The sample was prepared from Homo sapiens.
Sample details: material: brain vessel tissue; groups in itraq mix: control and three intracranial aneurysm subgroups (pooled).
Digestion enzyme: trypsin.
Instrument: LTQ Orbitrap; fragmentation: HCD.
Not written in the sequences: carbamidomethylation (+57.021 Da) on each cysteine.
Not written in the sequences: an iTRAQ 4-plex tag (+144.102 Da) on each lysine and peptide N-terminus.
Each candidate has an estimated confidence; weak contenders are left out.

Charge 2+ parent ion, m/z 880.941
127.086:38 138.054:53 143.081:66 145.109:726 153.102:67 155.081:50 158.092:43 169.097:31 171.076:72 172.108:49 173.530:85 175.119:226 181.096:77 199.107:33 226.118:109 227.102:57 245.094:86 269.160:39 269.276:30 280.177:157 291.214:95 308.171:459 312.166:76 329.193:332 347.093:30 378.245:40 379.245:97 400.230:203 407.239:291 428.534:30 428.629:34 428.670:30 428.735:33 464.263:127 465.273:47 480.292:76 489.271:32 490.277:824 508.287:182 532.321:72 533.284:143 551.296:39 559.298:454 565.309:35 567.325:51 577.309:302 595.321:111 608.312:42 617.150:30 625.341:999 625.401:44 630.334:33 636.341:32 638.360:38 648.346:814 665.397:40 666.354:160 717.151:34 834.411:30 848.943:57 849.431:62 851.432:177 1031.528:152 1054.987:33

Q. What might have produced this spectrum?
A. YVTSAPM[Oxidation]PEPQAPGR - 0.99

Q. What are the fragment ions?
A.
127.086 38 PG-28 internal
138.054 53 ?
143.081 66 ?
145.109 726 intact tag
153.102 67 ?
155.081 50 PG internal
158.092 43 y1-17
169.097 31 AP internal
171.076 72 ?
172.108 49 ?
173.530 85 ?
175.119 226 y1
181.096 77 ?
199.107 33 PE-28 internal
226.118 109 PQ internal
227.102 57 PE internal
245.094 86 PM[Oxidation] internal
269.160 39 ?
269.276 30 ?
280.177 157 a1
291.214 95 ?
308.171 459 b1
312.166 76 y3-17
329.193 332 y3
347.093 30 ?
378.245 40 ?
379.245 97 a2
400.230 203 y4
407.239 291 b2
428.534 30 ?
428.629 34 ?
428.670 30 ?
428.735 33 ?
464.263 127 ?
465.273 47 ?
480.292 76 a3
489.271 32 ?
490.277 824 b3-18
508.287 182 b3
532.321 72 ?
533.284 143 ?
551.296 39 ?
559.298 454 ?
565.309 35 ?
567.325 51 a4
577.309 302 b4-18
595.321 111 b4
608.312 42 y6-17
617.150 30 ?
625.341 999 y6
625.401 44 ?
630.334 33 ?
636.341 32 ?
638.360 38 a5
648.346 814 b5-18
665.397 40 ?
666.354 160 b5
717.151 34 ?
834.411 30 y8-17
848.943 57 p-64^2+
849.431 62 ?
851.432 177 y8
1031.528 152 y10-64
1054.987 33 ?